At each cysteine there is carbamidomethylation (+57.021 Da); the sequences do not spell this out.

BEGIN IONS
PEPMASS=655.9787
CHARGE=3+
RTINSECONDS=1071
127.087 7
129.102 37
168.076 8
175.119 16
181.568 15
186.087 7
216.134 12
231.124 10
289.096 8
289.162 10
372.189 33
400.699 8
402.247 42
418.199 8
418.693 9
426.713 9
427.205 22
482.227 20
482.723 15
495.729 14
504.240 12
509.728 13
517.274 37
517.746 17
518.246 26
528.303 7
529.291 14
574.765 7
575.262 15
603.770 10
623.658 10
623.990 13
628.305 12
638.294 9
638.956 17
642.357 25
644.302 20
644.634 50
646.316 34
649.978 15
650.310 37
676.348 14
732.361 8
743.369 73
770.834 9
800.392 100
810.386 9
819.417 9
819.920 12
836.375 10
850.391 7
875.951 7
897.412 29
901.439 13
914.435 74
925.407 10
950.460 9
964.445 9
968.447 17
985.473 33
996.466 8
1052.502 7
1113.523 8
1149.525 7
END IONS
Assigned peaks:
- 168.08: b2-H2O
- 175.12: y1
- 186.09: b2
- 289.10: int. CQ
- 289.16: y2
- 372.19: y6++
- 400.70: y7++
- 402.25: y3
- 418.20: b7-H2O++
- 418.69: b7-NH3++
- 427.21: b7++
- 482.23: b8-H2O++
- 482.72: b8-NH3++
- 517.27: y4
- 517.75: b9-H2O++
- 574.77: b10-H2O++
- 575.26: b10-NH3++
- 603.77: b11-NH3++
- 628.31: y5-H2O
- 646.32: y5
- 649.98: parent-H2O+++
- 650.31: parent-NH3+++
- 676.35: b6-NH3
- 743.37: y6
- 800.39: y7
- 836.38: b7-NH3
- 897.41: y8-NH3
- 914.44: y8
- 968.45: y9-NH3
- 985.47: y9
- 1052.50: b9
- 1113.52: y10
Leading candidate: QGIKHECQANGPEDLNR
Est. probability: 0.99
Also possible: none close
Elemental formula: C79H128N28O29S
Precursor mass error: +1.0 ppm
Explained intensity: 63%
Peptide ends: one end was not made by the enzyme
Stretches of unproven order: Q1-G2, I3-C7

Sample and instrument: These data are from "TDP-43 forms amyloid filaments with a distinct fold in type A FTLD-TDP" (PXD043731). Sample organism: Homo sapiens. Digestion was done with chymotrypsin. Acquisition: HCD on Orbitrap Eclipse.